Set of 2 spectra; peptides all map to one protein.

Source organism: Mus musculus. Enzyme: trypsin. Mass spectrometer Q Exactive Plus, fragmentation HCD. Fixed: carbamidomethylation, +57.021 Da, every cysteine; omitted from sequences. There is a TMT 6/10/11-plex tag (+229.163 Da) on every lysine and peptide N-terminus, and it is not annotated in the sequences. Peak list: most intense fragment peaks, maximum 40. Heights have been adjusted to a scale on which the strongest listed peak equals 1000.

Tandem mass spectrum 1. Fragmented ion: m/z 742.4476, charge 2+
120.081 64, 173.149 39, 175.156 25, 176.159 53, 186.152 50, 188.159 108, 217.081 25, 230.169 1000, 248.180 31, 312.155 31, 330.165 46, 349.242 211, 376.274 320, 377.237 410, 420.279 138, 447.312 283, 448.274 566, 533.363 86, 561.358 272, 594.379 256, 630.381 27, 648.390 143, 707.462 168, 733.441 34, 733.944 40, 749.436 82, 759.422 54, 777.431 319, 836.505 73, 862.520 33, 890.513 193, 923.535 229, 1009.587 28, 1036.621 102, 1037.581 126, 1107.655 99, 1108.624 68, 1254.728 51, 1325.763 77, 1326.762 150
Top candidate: FAISELFAK, 0.99
Ion assignments: [(120.081, "imm. F"), (217.081, "int(SE)"), (230.169, "tag ion"), (312.155, "int(ISE-H2O)"), (330.165, "int(ISE)"), (349.242, "a1"), (376.274, "y1"), (377.237, "b1"), (420.279, "a2"), (447.312, "y2"), (448.274, "b2"), (533.363, "a3"), (561.358, "b3"), (594.379, "y3"), (630.381, "b4-H2O"), (648.390, "b4"), (707.462, "y4"), (733.441, "precursor-H2O(2+)"), (733.944, "precursor-H2O(2+) iso1"), (749.436, "a5"), (759.422, "b5-H2O"), (777.431, "b5"), (836.505, "y5"), (862.520, "a6"), (890.513, "b6"), (923.535, "y6"), (1009.587, "a7"), (1036.621, "y7"), (1037.581, "b7"), (1107.655, "y8"), (1108.624, "b8")]

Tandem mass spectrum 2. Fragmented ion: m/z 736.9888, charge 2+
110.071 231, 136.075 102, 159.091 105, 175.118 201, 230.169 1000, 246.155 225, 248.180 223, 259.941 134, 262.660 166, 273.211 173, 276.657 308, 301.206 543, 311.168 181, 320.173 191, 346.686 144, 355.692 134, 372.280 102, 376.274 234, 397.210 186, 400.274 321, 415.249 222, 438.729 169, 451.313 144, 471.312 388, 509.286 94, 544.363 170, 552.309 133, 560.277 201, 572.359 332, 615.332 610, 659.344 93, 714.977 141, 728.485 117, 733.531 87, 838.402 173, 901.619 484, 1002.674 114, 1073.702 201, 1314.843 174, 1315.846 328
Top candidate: AVATPAKK, 0.99
Ion assignments: [(230.169, "tag ion"), (273.211, "a1"), (301.206, "b1"), (372.280, "a2"), (376.274, "y1"), (400.274, "b2"), (451.313, "y4(2+)"), (471.312, "b3"), (544.363, "a4"), (572.359, "b4"), (733.531, "y2"), (901.619, "y4"), (1002.674, "y5"), (1073.702, "y6")]

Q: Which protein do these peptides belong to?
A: Nucleolin (Ncl, P09405).

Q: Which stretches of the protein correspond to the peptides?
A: AVATPAKK (89-96), FAISELFAK (327-335).

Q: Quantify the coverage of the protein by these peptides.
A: Covered: 17 of 707 residues = 2%.